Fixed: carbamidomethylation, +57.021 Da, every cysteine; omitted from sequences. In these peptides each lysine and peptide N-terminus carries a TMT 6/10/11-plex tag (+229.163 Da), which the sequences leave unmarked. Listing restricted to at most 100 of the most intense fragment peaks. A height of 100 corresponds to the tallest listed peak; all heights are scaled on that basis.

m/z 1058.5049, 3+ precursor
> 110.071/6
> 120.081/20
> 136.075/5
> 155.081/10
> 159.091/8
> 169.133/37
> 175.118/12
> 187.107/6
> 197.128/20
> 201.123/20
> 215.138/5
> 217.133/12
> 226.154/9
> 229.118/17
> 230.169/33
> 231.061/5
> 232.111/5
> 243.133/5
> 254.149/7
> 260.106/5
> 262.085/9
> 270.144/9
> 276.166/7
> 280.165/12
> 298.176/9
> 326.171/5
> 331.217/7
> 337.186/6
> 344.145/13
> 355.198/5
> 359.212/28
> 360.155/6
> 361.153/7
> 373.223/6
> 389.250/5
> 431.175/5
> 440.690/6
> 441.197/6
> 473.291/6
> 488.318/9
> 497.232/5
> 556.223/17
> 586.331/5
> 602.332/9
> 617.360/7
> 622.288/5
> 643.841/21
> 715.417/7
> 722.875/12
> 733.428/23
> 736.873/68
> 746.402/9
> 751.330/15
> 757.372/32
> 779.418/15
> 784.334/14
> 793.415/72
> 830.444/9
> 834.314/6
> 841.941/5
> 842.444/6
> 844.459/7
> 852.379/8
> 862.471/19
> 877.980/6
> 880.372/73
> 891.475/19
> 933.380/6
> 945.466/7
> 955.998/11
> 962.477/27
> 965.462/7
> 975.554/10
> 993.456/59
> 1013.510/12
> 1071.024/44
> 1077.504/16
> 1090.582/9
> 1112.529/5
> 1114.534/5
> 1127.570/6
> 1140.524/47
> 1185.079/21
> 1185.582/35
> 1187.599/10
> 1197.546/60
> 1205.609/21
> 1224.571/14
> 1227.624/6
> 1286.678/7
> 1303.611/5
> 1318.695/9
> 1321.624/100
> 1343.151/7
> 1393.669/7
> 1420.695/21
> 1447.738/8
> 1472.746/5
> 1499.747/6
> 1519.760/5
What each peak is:
175.118: y1
276.166: y2
389.250: y3
488.318: y4
617.360: y5
746.402: y6
962.477: y8
1077.504: y9
1224.571: y10
1321.624: y11
1420.695: y12
1519.760: y13
622.288: b3
751.330: b4
880.372: b5
993.456: b6
1140.524: b7
1197.546: b8
1393.669: b10
1303.611: y11-H2O
852.379: a5
965.462: a6
1112.529: a7
254.149: internal-GPV
280.165: internal-PVT-H2O
298.176: internal-PVT
355.198: internal-GPVT
360.155: internal-PFD
361.153: internal-VTC
120.081: immonium F
230.169: tag ion
Leading candidate: CMTEEIFGPVTCVVPFDSEEEVITR (0.99)
Molecular formula: C135[13C]4H218N31[15N]O46S3 | Calculated mass: 3172.4970 Da | Precursor mass error: -1.3 ppm | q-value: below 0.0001 | Source protein: 2-aminomuconic semialdehyde dehydrogenase (Aldh8a1, Q8BH00) | Protein positions: 387-411 | Taxon: Mus musculus | Observed mass: 3172.493 Da

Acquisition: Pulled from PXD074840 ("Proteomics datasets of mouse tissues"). The sample under study is from Mus musculus. Recorded for this sample: strain: C57BL/6N; sex: male and female mixed in TMT set. Enzyme: trypsin. Fragmentation by HCD; spectra measured on Orbitrap Exploris 240.